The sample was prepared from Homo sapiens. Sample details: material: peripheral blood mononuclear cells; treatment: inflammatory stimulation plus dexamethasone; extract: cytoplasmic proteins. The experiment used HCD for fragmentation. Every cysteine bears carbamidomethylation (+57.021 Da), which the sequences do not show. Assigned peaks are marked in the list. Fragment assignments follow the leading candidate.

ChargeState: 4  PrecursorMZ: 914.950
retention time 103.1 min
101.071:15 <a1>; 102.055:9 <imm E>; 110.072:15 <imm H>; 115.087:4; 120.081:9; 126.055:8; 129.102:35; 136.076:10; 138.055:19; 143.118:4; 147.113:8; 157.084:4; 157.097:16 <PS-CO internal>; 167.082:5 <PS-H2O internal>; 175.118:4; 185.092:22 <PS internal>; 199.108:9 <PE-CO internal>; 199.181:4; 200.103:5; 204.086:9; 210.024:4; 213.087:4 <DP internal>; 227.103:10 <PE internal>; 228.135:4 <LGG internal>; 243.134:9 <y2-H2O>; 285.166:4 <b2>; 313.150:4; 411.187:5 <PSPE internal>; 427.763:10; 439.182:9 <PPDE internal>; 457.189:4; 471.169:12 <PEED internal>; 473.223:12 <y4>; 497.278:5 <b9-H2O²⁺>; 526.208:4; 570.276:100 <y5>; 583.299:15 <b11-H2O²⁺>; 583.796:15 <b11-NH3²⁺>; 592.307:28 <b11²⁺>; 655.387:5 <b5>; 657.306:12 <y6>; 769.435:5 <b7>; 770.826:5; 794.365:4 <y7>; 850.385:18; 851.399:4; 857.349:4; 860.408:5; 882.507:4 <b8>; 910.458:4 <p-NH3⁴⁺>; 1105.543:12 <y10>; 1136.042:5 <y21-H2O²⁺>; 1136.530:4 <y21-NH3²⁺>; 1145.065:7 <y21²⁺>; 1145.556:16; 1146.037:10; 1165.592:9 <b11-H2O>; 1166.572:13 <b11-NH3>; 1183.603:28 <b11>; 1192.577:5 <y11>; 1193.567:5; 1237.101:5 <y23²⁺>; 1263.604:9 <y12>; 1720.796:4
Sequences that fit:
1. QRKELGGLEGDPSPEEDEGIQKASPLTHSPPDEL as its M+1 isotope, probability 90%
Explained intensity: 67%; Bond coverage: 13 of 33; Protein's organism: Homo sapiens; Precursor neutral mass: 3655.771 Da (M+1 peak); Stretches of unproven order: Q1-R2, K3-L5, E9-D11, P12-S13, P14-K22, P25-T27, P31-L34